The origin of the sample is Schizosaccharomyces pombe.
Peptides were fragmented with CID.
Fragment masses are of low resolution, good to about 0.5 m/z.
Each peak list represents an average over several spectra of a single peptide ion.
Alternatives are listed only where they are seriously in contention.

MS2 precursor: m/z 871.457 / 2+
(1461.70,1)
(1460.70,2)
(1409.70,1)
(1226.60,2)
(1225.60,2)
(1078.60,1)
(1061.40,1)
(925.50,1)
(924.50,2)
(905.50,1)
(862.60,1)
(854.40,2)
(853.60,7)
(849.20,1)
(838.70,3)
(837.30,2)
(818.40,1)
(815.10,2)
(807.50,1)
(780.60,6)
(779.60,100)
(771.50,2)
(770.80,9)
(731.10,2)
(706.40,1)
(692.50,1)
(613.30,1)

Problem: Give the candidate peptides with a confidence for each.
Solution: IAPPSNTHSPFLFWK (confidence 99%)

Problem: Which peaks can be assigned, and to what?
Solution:
837.30 → y6
779.60 → y13^2
815.10 → y14^2
770.80 → y13-H2O^2 or y13-NH3^2

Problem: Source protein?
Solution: ATP synthase subunit g, mitochondrial (atp20, Q09774), residues 68 to 82.